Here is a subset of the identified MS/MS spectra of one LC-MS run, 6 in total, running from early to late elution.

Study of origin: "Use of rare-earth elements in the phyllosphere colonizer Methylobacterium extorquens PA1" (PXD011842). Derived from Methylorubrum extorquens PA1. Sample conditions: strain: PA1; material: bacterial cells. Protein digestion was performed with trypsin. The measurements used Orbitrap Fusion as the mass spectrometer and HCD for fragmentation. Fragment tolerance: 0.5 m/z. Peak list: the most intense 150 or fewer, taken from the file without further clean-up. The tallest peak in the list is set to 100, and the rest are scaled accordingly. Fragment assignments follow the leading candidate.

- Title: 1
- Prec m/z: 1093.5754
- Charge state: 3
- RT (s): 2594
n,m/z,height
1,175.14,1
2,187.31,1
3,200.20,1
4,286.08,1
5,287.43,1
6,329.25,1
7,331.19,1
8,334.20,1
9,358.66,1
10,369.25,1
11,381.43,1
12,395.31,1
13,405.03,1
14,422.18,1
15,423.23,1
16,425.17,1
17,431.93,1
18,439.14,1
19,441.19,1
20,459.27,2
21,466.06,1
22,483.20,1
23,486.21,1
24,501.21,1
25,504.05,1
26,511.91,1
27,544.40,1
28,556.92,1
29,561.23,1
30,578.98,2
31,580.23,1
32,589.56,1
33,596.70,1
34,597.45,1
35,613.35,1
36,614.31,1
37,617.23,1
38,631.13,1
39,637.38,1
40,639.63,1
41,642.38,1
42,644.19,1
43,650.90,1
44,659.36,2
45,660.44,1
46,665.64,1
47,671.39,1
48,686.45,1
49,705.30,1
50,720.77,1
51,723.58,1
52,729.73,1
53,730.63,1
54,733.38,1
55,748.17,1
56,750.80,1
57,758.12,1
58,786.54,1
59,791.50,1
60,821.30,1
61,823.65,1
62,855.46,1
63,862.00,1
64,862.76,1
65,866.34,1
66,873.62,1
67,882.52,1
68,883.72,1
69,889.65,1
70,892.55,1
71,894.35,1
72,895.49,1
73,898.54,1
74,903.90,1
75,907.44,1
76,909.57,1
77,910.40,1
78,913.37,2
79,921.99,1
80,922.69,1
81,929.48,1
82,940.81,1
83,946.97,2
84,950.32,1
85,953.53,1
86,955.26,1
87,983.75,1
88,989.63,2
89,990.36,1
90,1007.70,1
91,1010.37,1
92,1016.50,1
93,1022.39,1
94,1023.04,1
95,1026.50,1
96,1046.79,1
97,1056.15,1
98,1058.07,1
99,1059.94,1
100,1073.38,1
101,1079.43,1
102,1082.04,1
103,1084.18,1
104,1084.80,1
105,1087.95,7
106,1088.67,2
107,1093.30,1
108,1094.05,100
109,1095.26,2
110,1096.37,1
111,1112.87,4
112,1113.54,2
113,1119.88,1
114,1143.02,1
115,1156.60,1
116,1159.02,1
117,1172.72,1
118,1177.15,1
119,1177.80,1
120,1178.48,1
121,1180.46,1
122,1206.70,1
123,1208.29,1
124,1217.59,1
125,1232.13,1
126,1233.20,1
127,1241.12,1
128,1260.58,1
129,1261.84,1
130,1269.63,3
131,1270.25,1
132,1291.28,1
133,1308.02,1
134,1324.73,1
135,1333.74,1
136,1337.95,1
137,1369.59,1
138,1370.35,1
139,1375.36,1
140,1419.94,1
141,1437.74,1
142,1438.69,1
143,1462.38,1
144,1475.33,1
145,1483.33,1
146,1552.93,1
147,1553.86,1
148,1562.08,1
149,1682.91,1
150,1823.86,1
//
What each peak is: y1 +R 175.14, y2 +R 331.19, y11 1156.60, y11²⁺ 578.98, y14²⁺ +SVD 729.73, y15²⁺ +N 786.54, y18²⁺ +TAV 921.99, y21²⁺ +PQV 1084.18, y24²⁺ +QKG 1241.12, y25²⁺ +G 1269.63, y29²⁺ 1483.33, y30³⁺ +V 1022.39, y31³⁺ +T 1056.15, a2 187.31, parent-H2O³⁺ 1087.95
Peptide call: LTVQTAQGQKGPQVTAVNSVDTSTAEAAPPRR
Reliability: probable, 90%
Elemental formula: C137H232N44O49
Precursor error: +0.9 ppm
Matched intensity: 11%
Order not fixed by the main ion series: Q4-Q7, Q9-G11, P12-V14, T15-V17, S19-D21, T22-P30

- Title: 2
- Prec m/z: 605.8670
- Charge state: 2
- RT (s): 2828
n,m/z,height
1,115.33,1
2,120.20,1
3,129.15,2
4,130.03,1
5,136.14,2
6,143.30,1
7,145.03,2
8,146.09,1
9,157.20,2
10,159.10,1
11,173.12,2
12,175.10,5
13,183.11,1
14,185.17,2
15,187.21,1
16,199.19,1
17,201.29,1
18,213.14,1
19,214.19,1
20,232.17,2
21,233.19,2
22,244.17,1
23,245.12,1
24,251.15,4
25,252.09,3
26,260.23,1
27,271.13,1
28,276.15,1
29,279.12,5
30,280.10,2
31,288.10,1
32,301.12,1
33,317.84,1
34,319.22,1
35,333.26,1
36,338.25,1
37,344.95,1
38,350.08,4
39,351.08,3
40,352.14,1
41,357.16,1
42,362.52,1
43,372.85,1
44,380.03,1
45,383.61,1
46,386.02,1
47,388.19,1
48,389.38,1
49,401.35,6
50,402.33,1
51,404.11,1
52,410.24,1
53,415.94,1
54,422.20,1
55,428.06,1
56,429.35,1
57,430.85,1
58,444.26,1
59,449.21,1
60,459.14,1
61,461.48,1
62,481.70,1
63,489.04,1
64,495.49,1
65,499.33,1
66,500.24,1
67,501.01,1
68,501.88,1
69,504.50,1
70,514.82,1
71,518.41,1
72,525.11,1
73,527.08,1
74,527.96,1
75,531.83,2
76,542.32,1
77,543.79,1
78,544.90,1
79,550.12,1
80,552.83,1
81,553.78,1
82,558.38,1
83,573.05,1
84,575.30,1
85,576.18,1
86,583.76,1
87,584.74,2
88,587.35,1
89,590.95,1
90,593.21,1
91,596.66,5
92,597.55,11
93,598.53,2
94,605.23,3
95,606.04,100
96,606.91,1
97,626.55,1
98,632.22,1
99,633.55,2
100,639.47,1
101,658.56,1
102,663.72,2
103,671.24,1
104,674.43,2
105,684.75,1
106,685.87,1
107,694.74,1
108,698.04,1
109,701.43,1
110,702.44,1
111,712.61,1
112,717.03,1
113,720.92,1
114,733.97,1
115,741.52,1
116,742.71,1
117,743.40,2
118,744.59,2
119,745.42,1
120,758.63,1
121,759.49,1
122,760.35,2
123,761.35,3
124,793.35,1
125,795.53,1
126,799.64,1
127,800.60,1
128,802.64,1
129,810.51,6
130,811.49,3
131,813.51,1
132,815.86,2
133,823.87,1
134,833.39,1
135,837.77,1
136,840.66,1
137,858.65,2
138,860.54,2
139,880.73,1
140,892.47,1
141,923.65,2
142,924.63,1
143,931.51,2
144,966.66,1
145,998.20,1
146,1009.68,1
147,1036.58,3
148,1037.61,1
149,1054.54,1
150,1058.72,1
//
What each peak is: y1 +R 175.10, y2 +I 288.10, y3 +L 401.35, y6 +VPD 712.61, y9 +TQI 1054.54, b4 499.33, b7 +VPD 810.51, b8 +L 923.65, b9 +I 1036.58, y1-H2O 157.20, a1 129.15, parent-H2O²⁺ 596.66, y3+i 402.33, b7+i 811.49, b8+i 924.63, b9+i 1037.61
Peptide call: RTQIVPDLIR
Reliability: probable, 95%
Elemental formula: C53H95N17O15
Precursor error: +0.1 ppm
Matched intensity: 13%
Order not fixed by the main ion series: T2-I4, V5-D7

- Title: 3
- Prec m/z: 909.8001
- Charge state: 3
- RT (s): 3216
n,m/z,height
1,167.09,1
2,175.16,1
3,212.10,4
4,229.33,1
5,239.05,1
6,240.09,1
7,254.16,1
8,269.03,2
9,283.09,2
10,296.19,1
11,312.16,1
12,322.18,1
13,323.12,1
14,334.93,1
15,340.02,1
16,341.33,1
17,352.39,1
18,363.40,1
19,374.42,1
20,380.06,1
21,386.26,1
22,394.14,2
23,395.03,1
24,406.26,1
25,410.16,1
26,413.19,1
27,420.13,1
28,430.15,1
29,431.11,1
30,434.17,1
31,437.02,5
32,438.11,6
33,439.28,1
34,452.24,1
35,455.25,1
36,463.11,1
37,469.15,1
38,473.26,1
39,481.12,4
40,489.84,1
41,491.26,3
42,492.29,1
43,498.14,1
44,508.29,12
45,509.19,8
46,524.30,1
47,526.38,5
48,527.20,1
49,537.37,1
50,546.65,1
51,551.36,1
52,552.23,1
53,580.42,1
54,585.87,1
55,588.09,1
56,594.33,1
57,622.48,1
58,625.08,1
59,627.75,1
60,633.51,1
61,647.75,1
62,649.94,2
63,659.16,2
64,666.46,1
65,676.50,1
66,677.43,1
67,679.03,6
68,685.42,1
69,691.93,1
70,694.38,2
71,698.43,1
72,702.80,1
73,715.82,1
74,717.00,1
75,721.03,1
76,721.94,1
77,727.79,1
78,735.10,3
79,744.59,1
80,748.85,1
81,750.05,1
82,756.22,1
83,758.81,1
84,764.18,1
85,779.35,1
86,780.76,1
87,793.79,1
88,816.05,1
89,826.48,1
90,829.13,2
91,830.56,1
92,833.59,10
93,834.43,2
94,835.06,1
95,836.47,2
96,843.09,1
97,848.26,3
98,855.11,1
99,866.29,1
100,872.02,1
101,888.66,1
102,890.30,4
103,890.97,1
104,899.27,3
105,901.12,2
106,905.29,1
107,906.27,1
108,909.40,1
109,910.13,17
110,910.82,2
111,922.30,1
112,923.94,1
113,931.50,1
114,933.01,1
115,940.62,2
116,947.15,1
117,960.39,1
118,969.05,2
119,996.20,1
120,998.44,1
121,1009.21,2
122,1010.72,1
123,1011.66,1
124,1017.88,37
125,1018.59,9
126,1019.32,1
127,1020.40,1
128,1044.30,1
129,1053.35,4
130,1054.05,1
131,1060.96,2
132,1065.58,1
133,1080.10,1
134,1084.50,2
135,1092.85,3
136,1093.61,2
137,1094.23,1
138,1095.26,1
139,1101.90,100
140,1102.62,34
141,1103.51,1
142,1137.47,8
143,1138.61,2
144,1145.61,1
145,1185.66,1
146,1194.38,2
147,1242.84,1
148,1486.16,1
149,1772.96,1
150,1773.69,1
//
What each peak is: y14³⁺ 481.12, y17²⁺ +PGA 833.59, y18²⁺ +L 890.30, y21²⁺ +PGT 1017.88, y21³⁺ 679.03, y22²⁺ +A 1053.35, y23²⁺ +P 1101.90, y23³⁺ 735.10, y24²⁺ +A 1137.47, y26³⁺ +PN 829.13, b6 526.38, b10 848.26, b5-NH3 438.11, b6-H2O 508.29, b23-H2O²⁺ 1018.59, b5-NH3+i 439.28, b6+i 527.20
Peptide call: EGGPNAPAPGTLPGAAAQGPVSREDALAR
Reliability: secure, 99%
Elemental formula: C115H187N37O40
Precursor error: +1.8 ppm
Matched intensity: 51%
Order not fixed by the main ion series: E1-G3, P4-N5, P9-G10, P13-A15, A16-R29

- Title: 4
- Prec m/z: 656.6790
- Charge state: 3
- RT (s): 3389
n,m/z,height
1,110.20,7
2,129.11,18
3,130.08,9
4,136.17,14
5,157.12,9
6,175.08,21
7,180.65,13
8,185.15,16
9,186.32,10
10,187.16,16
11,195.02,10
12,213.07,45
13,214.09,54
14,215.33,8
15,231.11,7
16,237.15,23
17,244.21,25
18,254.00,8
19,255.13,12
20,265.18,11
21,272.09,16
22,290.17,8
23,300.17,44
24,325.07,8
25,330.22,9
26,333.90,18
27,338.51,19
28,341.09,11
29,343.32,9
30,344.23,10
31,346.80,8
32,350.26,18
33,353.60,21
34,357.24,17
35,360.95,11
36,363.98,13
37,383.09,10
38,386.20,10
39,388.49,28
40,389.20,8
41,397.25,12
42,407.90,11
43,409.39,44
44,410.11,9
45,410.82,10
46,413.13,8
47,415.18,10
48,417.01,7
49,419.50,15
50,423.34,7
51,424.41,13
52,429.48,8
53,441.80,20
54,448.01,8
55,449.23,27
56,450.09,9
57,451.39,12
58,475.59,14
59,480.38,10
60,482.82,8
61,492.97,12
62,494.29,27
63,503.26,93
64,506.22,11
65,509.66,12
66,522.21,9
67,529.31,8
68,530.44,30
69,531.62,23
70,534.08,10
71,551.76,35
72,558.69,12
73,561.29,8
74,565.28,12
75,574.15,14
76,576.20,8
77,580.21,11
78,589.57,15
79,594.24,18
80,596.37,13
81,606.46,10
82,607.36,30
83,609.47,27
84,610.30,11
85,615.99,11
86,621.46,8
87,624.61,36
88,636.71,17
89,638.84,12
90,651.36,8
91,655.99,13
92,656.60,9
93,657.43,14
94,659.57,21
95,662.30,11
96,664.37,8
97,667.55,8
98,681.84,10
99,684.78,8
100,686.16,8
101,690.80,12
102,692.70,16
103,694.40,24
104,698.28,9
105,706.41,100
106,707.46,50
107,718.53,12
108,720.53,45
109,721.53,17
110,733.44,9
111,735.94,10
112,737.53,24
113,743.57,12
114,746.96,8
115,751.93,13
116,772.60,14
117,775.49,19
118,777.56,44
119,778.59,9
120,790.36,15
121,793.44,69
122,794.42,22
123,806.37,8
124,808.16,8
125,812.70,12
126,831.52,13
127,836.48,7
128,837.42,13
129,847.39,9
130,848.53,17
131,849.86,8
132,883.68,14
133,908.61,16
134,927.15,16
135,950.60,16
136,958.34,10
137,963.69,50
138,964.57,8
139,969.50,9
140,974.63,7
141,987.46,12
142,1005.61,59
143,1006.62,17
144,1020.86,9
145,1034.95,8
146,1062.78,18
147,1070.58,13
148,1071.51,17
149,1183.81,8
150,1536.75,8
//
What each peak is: y1 +R 175.08, y3 +YA 409.39, y5 +SL 609.47, y6 +P 706.41, y7 +S 793.44, y8 +D 908.61, y9 +P 1005.61, y9²⁺ 503.26, y11²⁺ +AD 596.37, y12²⁺ +G 624.61, b2 +LV 213.07, b3 +H 350.26, b4 +V 449.23, b6 +SA 607.36, b7 +L 720.53, b7²⁺ 360.95, b8 +G 777.56, b8²⁺ 389.20, b9 +A 848.53, b10 +D 963.69, y7-H2O 775.49, a2 185.15, y4 or b11-H2O²⁺ 522.21, immonium H 110.20, immonium Y 136.17, b4+i 450.09, y5+i 610.30, y6+i 707.46, b7+i 721.53, b8+i 778.59, y7+i 794.42, b10+i 964.57, y9+i 1006.62
Peptide call: LVHVSALGADPDSPSLYAR
Reliability: secure, 99%
Elemental formula: C87H138N24O28
Precursor error: +2.0 ppm
Matched intensity: 39%
Order not fixed by the main ion series: L1-V2, S5-A6, S15-L16, Y17-A18

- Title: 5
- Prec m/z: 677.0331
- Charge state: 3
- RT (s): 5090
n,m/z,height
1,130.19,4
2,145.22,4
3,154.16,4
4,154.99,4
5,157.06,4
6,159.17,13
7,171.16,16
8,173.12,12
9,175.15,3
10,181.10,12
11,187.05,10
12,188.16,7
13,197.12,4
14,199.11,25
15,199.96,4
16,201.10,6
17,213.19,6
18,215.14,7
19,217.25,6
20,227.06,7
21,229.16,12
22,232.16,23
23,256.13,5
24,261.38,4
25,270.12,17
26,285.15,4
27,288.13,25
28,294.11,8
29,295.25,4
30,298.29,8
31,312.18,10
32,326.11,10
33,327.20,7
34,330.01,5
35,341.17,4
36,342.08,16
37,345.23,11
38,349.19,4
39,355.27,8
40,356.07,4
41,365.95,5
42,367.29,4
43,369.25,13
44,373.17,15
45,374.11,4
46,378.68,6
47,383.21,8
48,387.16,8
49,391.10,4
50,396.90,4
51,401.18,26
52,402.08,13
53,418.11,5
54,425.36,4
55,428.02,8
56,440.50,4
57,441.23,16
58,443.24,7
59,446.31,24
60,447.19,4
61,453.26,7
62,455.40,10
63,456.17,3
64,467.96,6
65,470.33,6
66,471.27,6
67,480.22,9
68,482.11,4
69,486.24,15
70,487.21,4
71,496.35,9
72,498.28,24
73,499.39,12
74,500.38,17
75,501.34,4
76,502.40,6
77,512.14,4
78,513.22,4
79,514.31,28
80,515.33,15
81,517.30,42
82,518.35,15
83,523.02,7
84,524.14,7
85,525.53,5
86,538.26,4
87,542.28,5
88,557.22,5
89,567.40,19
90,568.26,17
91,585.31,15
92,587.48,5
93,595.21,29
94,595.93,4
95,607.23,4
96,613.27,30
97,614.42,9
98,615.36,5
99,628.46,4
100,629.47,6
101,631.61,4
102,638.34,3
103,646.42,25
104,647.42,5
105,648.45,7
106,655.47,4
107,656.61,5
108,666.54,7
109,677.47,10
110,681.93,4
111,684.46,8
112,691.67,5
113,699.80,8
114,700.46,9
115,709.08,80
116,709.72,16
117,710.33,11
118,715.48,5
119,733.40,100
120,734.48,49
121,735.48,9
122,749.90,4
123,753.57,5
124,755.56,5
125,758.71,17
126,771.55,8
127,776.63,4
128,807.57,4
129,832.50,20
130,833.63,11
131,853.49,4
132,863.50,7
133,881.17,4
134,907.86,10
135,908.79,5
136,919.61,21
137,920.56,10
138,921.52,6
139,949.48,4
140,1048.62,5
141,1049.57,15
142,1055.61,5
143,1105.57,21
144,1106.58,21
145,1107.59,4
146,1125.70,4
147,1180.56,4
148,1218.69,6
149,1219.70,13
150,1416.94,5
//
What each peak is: y1 +R 175.15, y2 +G 232.16, y3 +I 345.23, y4 +T 446.31, y5 +A 517.30, y6 +E 646.42, y7 +S 733.40, y8 +V 832.50, y10 +ES 1048.62, y11 +G 1105.57, y12 +L 1218.69, y14²⁺ +PT 709.08, y15²⁺ +V 758.71, b2 +AT 173.12, b3 +D 288.13, b4 +I 401.18, b5 +L 514.31, b6 +V 613.27, b7 +P 710.33, b3-H2O 270.12, b4-H2O 383.21, b5-H2O 496.35, y4+i 447.19, y5+i 518.35, b6+i 614.42, y6+i 647.42, y7+i 734.48, y8+i 833.63
Peptide call: ATDILVPTLGESVSEATIGR
Reliability: secure, 99%
Elemental formula: C87H149N23O32
Precursor error: +1.8 ppm
Matched intensity: 40%
Order not fixed by the main ion series: A1-T2, E11-S12

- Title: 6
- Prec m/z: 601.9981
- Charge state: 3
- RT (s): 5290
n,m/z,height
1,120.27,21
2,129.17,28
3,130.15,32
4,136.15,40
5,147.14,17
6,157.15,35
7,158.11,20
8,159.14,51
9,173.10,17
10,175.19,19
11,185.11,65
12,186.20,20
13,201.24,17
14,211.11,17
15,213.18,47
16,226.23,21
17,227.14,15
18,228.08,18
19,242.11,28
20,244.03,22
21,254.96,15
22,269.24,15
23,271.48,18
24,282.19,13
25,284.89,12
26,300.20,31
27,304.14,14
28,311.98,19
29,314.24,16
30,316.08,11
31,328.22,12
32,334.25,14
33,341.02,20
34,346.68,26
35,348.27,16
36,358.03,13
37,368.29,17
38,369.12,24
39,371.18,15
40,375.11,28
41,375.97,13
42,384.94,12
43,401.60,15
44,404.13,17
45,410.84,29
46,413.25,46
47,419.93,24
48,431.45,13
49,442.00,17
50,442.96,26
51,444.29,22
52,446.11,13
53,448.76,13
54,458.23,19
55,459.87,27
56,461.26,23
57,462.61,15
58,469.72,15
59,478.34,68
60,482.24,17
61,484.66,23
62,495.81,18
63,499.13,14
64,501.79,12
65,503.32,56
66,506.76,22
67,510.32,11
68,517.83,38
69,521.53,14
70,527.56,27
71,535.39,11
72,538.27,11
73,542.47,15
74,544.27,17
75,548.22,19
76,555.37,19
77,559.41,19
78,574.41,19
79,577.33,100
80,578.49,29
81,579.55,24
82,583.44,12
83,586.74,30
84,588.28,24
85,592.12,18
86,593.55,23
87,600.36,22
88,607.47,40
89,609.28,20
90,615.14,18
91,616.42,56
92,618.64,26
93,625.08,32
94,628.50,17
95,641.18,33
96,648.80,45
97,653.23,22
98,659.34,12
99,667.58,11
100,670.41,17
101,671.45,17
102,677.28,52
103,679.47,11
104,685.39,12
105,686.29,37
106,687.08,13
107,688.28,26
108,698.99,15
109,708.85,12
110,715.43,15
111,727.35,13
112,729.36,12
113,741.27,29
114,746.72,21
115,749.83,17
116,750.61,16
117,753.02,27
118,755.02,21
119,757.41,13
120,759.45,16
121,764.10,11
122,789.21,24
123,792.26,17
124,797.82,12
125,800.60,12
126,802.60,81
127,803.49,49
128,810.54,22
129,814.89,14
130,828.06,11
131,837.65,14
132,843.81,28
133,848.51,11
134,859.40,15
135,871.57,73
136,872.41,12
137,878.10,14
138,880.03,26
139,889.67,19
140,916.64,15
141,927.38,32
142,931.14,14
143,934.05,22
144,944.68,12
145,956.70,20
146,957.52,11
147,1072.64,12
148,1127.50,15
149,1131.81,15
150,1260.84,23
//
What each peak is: y1 +K 147.14, y4 +QVE 503.32, y5 +L 616.42, y6 +V 715.43, y7 +S 802.60, y13²⁺ 753.02, b2 +VL 213.18, b3 +S 300.20, b4 +L 413.25, b5 +M 544.27, b9²⁺ 501.79, y1-H2O 129.17, y1-NH3 130.15, b3-H2O 282.19, a2 185.11, y7+i 803.49
Peptide call: VLSLMESEISVLQVEK
Reliability: secure, 99%
Elemental formula: C79H138N18O27S
Precursor error: +1.4 ppm
Matched intensity: 17%
Order not fixed by the main ion series: V1-L2, E6-I9, Q13-E15